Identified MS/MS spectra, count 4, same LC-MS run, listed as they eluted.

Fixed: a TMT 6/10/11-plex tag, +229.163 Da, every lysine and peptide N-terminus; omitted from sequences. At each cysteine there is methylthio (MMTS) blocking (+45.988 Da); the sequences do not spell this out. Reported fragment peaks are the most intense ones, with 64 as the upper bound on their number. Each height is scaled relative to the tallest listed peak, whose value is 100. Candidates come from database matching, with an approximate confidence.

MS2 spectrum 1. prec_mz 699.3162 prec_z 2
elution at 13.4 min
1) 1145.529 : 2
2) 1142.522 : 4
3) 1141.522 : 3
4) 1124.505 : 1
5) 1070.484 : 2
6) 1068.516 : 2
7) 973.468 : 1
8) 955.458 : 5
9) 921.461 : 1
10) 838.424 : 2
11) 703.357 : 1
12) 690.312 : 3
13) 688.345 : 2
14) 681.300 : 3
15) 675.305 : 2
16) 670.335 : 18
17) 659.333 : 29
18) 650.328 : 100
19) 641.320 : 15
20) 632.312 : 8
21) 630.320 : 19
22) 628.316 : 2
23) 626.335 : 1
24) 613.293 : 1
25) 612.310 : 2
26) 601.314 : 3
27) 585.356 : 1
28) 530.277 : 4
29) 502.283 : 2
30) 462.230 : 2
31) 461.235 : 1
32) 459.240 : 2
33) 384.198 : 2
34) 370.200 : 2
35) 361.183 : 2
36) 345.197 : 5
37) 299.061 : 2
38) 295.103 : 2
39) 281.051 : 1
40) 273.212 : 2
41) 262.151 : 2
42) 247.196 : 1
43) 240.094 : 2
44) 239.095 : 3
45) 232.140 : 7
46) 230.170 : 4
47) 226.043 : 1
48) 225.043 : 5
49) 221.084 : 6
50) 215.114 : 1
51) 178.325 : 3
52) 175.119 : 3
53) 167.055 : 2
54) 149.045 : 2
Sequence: DGGAAS[Phospho]PATEGR
Certainty: firm, 99%
Mods: phosphorylation on S6
Precursor mass error: -0.6 ppm
Matched intensity: 60%
Neutral mass: 1396.618 Da
Peak annotations:
1) 1145.529 : 2 = ?
2) 1142.522 : 4 = ?
3) 1141.522 : 3 = ?
4) 1124.505 : 1 = ?
5) 1070.484 : 2 = ?
6) 1068.516 : 2 = b10-H3PO4+
7) 973.468 : 1 = ?
8) 955.458 : 5 = y11-H3PO4+
9) 921.461 : 1 = ?
10) 838.424 : 2 = b8-H3PO4+
11) 703.357 : 1 = ?
12) 690.312 : 3 = p-H2O++
13) 688.345 : 2 = ?
14) 681.300 : 3 = ?
15) 675.305 : 2 = ?
16) 670.335 : 18 = b6-H3PO4+
17) 659.333 : 29 = ?
18) 650.328 : 100 = p-H3PO4++
19) 641.320 : 15 = ?
20) 632.312 : 8 = ?
21) 630.320 : 19 = y6+
22) 628.316 : 2 = ?
23) 626.335 : 1 = ?
24) 613.293 : 1 = y6-NH3+
25) 612.310 : 2 = y6-H2O+
26) 601.314 : 3 = b5+
27) 585.356 : 1 = ?
28) 530.277 : 4 = b4+
29) 502.283 : 2 = a4+
30) 462.230 : 2 = y4+
31) 461.235 : 1 = ?
32) 459.240 : 2 = b3+
33) 384.198 : 2 = ?
34) 370.200 : 2 = ?
35) 361.183 : 2 = y3+
36) 345.197 : 5 = b1+
37) 299.061 : 2 = ?
38) 295.103 : 2 = ?
39) 281.051 : 1 = ?
40) 273.212 : 2 = ?
41) 262.151 : 2 = ?
42) 247.196 : 1 = ?
43) 240.094 : 2 = ?
44) 239.095 : 3 = ?
45) 232.140 : 7 = y2+
46) 230.170 : 4 = tag ion
47) 226.043 : 1 = ?
48) 225.043 : 5 = ?
49) 221.084 : 6 = ?
50) 215.114 : 1 = y2-NH3+
51) 178.325 : 3 = ?
52) 175.119 : 3 = y1+
53) 167.055 : 2 = ?
54) 149.045 : 2 = ?

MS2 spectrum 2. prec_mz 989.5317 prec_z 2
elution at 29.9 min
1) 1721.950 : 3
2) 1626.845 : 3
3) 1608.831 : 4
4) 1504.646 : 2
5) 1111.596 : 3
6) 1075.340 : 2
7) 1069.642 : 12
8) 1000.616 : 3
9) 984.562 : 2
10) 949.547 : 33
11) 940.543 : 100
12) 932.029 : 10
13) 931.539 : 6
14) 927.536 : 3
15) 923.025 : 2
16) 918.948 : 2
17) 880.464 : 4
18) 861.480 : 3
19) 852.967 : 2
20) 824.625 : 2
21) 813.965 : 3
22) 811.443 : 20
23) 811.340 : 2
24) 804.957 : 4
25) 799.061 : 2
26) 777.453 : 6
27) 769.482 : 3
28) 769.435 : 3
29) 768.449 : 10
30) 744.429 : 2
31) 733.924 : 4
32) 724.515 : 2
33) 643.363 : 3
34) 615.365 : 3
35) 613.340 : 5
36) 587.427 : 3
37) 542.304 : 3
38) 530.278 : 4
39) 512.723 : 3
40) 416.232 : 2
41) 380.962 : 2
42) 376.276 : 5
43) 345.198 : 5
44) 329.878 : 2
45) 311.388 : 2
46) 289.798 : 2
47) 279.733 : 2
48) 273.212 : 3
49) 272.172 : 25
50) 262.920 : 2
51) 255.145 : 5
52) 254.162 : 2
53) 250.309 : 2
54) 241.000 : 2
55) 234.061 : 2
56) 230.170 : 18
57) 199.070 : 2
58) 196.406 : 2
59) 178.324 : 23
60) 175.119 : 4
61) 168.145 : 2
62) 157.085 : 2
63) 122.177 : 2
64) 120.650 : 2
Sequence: DANIKS[Phospho]PTAQAAPR
Certainty: firm, 99%
Mods: phosphorylation on S6
Precursor mass error: +1.9 ppm
Matched intensity: 59%
Neutral mass: 1977.049 Da
Peak annotations:
1) 1721.950 : 3 = ?
2) 1626.845 : 3 = ?
3) 1608.831 : 4 = ?
4) 1504.646 : 2 = ?
5) 1111.596 : 3 = ?
6) 1075.340 : 2 = ?
7) 1069.642 : 12 = b6-H3PO4+
8) 1000.616 : 3 = b5+
9) 984.562 : 2 = ?
10) 949.547 : 33 = ?
11) 940.543 : 100 = p-H3PO4++
12) 932.029 : 10 = ?
13) 931.539 : 6 = ?
14) 927.536 : 3 = ?
15) 923.025 : 2 = ?
16) 918.948 : 2 = ?
17) 880.464 : 4 = y9-H3PO4+
18) 861.480 : 3 = ?
19) 852.967 : 2 = ?
20) 824.625 : 2 = ?
21) 813.965 : 3 = ?
22) 811.443 : 20 = y8+
23) 811.340 : 2 = ?
24) 804.957 : 4 = b12-H3PO4++
25) 799.061 : 2 = ?
26) 777.453 : 6 = ?
27) 769.482 : 3 = ?
28) 769.435 : 3 = b11-H3PO4++
29) 768.449 : 10 = y13-H3PO4++
30) 744.429 : 2 = ?
31) 733.924 : 4 = b10-H3PO4++
32) 724.515 : 2 = ?
33) 643.363 : 3 = b4+
34) 615.365 : 3 = a4+
35) 613.340 : 5 = y6+
36) 587.427 : 3 = ?
37) 542.304 : 3 = y5+
38) 530.278 : 4 = b3+
39) 512.723 : 3 = ?
40) 416.232 : 2 = b2+
41) 380.962 : 2 = ?
42) 376.276 : 5 = ?
43) 345.198 : 5 = b1+
44) 329.878 : 2 = ?
45) 311.388 : 2 = ?
46) 289.798 : 2 = ?
47) 279.733 : 2 = ?
48) 273.212 : 3 = ?
49) 272.172 : 25 = y2+
50) 262.920 : 2 = ?
51) 255.145 : 5 = y2-NH3+
52) 254.162 : 2 = y2-H2O+
53) 250.309 : 2 = ?
54) 241.000 : 2 = ?
55) 234.061 : 2 = ?
56) 230.170 : 18 = tag ion
57) 199.070 : 2 = ?
58) 196.406 : 2 = ?
59) 178.324 : 23 = ?
60) 175.119 : 4 = y1+
61) 168.145 : 2 = ?
62) 157.085 : 2 = ?
63) 122.177 : 2 = ?
64) 120.650 : 2 = ?

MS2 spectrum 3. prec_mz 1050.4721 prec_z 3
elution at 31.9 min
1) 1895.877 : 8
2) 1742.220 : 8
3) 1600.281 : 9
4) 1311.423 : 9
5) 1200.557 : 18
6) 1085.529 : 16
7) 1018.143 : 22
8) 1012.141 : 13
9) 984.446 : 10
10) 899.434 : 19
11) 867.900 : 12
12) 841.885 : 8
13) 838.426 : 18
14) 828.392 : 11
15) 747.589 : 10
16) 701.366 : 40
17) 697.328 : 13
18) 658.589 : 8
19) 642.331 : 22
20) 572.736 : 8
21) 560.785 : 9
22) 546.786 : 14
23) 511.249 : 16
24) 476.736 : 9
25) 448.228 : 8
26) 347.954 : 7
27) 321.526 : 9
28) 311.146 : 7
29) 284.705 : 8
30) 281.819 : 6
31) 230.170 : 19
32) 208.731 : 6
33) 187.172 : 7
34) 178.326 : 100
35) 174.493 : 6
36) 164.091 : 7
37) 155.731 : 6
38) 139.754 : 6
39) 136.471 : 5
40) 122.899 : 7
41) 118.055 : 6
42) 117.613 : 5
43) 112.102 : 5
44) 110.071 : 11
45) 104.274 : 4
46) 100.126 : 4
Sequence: TSPADHGGS[Phospho]VGSESGGSAVDSVAGEHSVSGR
Certainty: good, 90%
Mods: phosphorylation on S9
Precursor mass error: +1.5 ppm
Matched intensity: 39%
Neutral mass: 3148.394 Da
Peak annotations:
1) 1895.877 : 8 = ?
2) 1742.220 : 8 = ?
3) 1600.281 : 9 = ?
4) 1311.423 : 9 = ?
5) 1200.557 : 18 = y12+
6) 1085.529 : 16 = y11+
7) 1018.143 : 22 = ?
8) 1012.141 : 13 = ?
9) 984.446 : 10 = ?
10) 899.434 : 19 = y9+
11) 867.900 : 12 = ?
12) 841.885 : 8 = ?
13) 838.426 : 18 = b6+
14) 828.392 : 11 = y8+
15) 747.589 : 10 = ?
16) 701.366 : 40 = b5+
17) 697.328 : 13 = b13-H3PO4++
18) 658.589 : 8 = ?
19) 642.331 : 22 = y6+
20) 572.736 : 8 = ?
21) 560.785 : 9 = b10-H3PO4++
22) 546.786 : 14 = ?
23) 511.249 : 16 = b9-H3PO4++
24) 476.736 : 9 = b8++
25) 448.228 : 8 = b7++
26) 347.954 : 7 = ?
27) 321.526 : 9 = ?
28) 311.146 : 7 = ?
29) 284.705 : 8 = ?
30) 281.819 : 6 = ?
31) 230.170 : 19 = tag ion
32) 208.731 : 6 = ?
33) 187.172 : 7 = ?
34) 178.326 : 100 = ?
35) 174.493 : 6 = ?
36) 164.091 : 7 = ?
37) 155.731 : 6 = ?
38) 139.754 : 6 = ?
39) 136.471 : 5 = ?
40) 122.899 : 7 = ?
41) 118.055 : 6 = ?
42) 117.613 : 5 = ?
43) 112.102 : 5 = ?
44) 110.071 : 11 = H immonium
45) 104.274 : 4 = ?
46) 100.126 : 4 = ?

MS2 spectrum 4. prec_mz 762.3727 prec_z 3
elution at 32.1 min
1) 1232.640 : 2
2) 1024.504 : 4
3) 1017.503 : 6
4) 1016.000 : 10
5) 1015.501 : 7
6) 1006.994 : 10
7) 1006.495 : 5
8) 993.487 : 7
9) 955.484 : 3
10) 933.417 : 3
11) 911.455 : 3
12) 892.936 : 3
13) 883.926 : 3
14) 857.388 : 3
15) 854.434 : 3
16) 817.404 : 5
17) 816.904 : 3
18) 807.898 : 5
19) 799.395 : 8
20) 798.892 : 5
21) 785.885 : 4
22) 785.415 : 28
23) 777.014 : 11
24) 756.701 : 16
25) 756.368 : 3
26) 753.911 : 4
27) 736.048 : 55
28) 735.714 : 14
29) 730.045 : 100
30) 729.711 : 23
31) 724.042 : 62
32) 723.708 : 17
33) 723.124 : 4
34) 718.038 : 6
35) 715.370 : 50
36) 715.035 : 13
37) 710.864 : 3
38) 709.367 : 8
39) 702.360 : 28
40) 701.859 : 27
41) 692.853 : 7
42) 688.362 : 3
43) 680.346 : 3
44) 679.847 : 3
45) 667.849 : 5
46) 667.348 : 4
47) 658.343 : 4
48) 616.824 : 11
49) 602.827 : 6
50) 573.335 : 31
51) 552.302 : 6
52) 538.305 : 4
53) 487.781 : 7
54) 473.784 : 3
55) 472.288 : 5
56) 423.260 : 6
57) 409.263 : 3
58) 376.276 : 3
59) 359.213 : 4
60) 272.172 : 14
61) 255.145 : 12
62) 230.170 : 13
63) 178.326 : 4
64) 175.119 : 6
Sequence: EKEEEETS[Phospho]PDTSIPR
Certainty: good, 90%
Other contenders: EKEEEET[Phospho]SPDTSIPR, speculative, 10%
Localization is not certain.
Mods: phosphorylation on S8
Precursor mass error: +3.7 ppm
Matched intensity: 36%
Neutral mass: 2284.096 Da
Peak annotations (top candidate):
1) 1232.640 : 2 = b6+
2) 1024.504 : 4 = ?
3) 1017.503 : 6 = ?
4) 1016.000 : 10 = ?
5) 1015.501 : 7 = ?
6) 1006.994 : 10 = ?
7) 1006.495 : 5 = ?
8) 993.487 : 7 = ?
9) 955.484 : 3 = y9-H3PO4+
10) 933.417 : 3 = ?
11) 911.455 : 3 = ?
12) 892.936 : 3 = ?
13) 883.926 : 3 = ?
14) 857.388 : 3 = ?
15) 854.434 : 3 = y8-H3PO4+
16) 817.404 : 5 = ?
17) 816.904 : 3 = ?
18) 807.898 : 5 = b10-H3PO4++
19) 799.395 : 8 = ?
20) 798.892 : 5 = ?
21) 785.885 : 4 = ?
22) 785.415 : 28 = y7+
23) 777.014 : 11 = ?
24) 756.701 : 16 = p-NH3+++
25) 756.368 : 3 = p-H2O+++
26) 753.911 : 4 = ?
27) 736.048 : 55 = ?
28) 735.714 : 14 = ?
29) 730.045 : 100 = ?
30) 729.711 : 23 = p-H3PO4+++
31) 724.042 : 62 = ?
32) 723.708 : 17 = ?
33) 723.124 : 4 = ?
34) 718.038 : 6 = ?
35) 715.370 : 50 = ?
36) 715.035 : 13 = ?
37) 710.864 : 3 = ?
38) 709.367 : 8 = ?
39) 702.360 : 28 = b8-H3PO4++ 13C
40) 701.859 : 27 = b8-H3PO4++
41) 692.853 : 7 = ?
42) 688.362 : 3 = y6+
43) 680.346 : 3 = ?
44) 679.847 : 3 = ?
45) 667.849 : 5 = b7++ 13C
46) 667.348 : 4 = b7++
47) 658.343 : 4 = b7-H2O++
48) 616.824 : 11 = b6++
49) 602.827 : 6 = ?
50) 573.335 : 31 = y5+
51) 552.302 : 6 = b5++
52) 538.305 : 4 = ?
53) 487.781 : 7 = b4++
54) 473.784 : 3 = ?
55) 472.288 : 5 = y4+
56) 423.260 : 6 = b3++
57) 409.263 : 3 = ?
58) 376.276 : 3 = ?
59) 359.213 : 4 = b1+
60) 272.172 : 14 = y2+
61) 255.145 : 12 = y2-NH3+
62) 230.170 : 13 = tag ion
63) 178.326 : 4 = ?
64) 175.119 : 6 = y1+

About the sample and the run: The origin of the sample is Mus musculus. The study asks how the natural compound Corylin delays aging in mice, using proteome, phosphoproteome and lysine acetylome profiling of quadriceps, kidney and liver from male and female mice. Young, aged, and aged Corylin-treated mice are compared, with samples multiplexed by TMT 10-plex labeling alongside a pooled reference channel. These runs are the phosphoproteome part. Conditions of this sample: strain: C57BL/6J; material: quadriceps muscle; extract: TiO2 phosphopeptide enrichment (acetyl-lysine flow-through); sex: male; mixed groups: young, aged, aged + Corylin, pooled reference. Digestion of the proteins employed trypsin. Analysis was carried out on Orbitrap Fusion Lumos.